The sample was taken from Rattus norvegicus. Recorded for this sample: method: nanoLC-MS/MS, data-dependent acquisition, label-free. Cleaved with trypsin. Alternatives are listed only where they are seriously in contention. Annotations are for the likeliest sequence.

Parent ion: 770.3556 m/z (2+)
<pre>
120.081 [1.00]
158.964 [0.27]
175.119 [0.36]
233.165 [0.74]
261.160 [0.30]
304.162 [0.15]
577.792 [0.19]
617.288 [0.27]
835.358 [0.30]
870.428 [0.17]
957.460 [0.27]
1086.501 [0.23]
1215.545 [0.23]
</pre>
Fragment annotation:
  175.119 y1 +R
  304.162 y2 +E
  617.288 y5 +SPE
  835.358 y7 +AM(ox)
  261.160 b2 +FL
  870.428 y8-64
  957.460 y9-64
  1086.501 y10-64
  1215.545 y11-64
  233.165 a2
  120.081 imm(F)
Candidates:
  FLEESVAM(ox)SPEER (prob. 0.90)
Modified residues: oxidation on M8; Chemical formula: C65H102N16O25S; Precursor error: +2.8 ppm; Matched intensity: 90%; Source protein: Ubiquitin carboxyl-terminal hydrolase isozyme L3 (Uchl3, Q91Y78); Protein positions: 122-134; Organism: Rattus norvegicus; Neutral mass: 1538.697 Da; Residues whose order the peaks leave open: F1-L2, E3-V6, A7-M8, S9-E11